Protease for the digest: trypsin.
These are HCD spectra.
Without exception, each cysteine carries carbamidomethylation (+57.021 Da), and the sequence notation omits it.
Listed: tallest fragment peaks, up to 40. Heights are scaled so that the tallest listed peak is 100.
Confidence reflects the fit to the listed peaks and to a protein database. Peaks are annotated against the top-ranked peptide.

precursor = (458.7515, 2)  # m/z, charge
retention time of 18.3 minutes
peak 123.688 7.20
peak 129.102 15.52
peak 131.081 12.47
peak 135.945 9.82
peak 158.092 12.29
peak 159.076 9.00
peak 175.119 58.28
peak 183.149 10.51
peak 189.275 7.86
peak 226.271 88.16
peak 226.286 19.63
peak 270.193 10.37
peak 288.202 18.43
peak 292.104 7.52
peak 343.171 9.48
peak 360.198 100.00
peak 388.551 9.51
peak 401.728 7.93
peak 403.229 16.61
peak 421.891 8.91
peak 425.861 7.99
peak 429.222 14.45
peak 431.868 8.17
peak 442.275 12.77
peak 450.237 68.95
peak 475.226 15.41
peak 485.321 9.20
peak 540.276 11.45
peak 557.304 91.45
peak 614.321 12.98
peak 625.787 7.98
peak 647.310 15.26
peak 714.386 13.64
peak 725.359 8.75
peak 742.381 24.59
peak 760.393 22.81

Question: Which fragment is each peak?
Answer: 158.092 is y1-NH3, 175.119 is y1, 270.193 is b2, 343.171 is y3-NH3, 360.198 is y3, 442.275 is b4, 450.237 is p-NH3^2+, 475.226 is y4, 540.276 is b5-NH3, 557.304 is b5, 614.321 is b6, 647.310 is y6, 714.386 is a7, 725.359 is b7-NH3, 742.381 is b7, 760.393 is y7

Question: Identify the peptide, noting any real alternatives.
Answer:
* RLTAN(+0.98)GQR	0.99

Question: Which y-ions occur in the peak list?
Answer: y1, y3, y4, y6 and y7.

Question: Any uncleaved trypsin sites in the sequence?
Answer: The chain stayed uncut after R1, which makes 1.

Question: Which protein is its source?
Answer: Small ribosomal subunit protein eS19 (CHLRE_02g106600v5, A8I403, Chlamydomonas reinhardtii), residues 126 to 133.

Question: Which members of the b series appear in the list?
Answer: b2, b4, b5, b6 and b7.